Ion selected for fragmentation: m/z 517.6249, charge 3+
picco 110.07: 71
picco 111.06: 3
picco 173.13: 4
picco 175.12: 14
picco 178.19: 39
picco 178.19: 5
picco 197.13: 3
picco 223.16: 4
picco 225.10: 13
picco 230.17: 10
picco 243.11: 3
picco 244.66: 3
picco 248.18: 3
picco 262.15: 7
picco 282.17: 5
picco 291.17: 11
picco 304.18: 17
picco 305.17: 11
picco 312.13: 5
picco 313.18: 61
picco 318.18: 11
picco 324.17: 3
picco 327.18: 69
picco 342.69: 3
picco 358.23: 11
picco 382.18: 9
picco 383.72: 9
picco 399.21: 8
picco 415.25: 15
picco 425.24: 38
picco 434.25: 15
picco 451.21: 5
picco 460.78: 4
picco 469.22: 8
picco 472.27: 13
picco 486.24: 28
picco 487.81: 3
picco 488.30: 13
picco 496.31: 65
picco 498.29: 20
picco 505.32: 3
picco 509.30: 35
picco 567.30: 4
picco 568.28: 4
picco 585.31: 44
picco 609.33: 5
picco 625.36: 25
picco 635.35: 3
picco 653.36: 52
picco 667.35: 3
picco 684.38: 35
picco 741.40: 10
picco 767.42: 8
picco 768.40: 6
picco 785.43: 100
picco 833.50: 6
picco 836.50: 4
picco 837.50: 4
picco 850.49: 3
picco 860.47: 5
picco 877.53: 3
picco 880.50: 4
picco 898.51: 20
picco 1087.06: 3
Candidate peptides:
- [TMT6plex]-QGTHITVVSHSR 99%
Modified residues: a TMT 6/10/11-plex tag on the N-terminus
Elemental formula: C63[13C]4H112N21[15N]O20
Theoretical neutral mass: 1549.8528 Da
Precursor mass error: +0.1 ppm
Cleavages seen: 10 of 11
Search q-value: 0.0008
Protein match: Pyruvate dehydrogenase E1 component subunit beta, mitochondrial (PDHB, P11177)
Neutral mass: 1549.853 Da
Order not shown by the fragments: T3-H4
Interpreted peaks: 785.43 = y7; 110.07 = immonium H; 327.18 = b4++; 653.36 = b4; 585.31 = y5; 425.24 = b6-H2O++; 684.38 = y6; 486.24 = y4; 625.36 = a4; 498.29 = b3-H2O; 898.51 = y8; 434.25 = b6++; 415.25 = b2; 175.12 = y1; 488.30 = a3; 225.10 = int SH; 358.23 = b1; 318.18 = b4-H2O++; 230.17 = whole tag; 383.72 = b5++; 382.18 = y3-NH3; 399.21 = y3; 767.42 = y7-H2O; 469.22 = y4-NH3; 262.15 = y2; 768.40 = y7-NH3; 312.13 = int SHS; 567.30 = y5-H2O; 880.50 = y8-H2O; 568.28 = y5-NH3; 667.35 = y6-NH3; 324.17 = int VSH; 342.69 = y6++; 635.35 = b4-H2O

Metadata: Derived from Homo sapiens. The peptides result from digestion with trypsin. Recorded with HCD fragmentation (instrument: Q Exactive).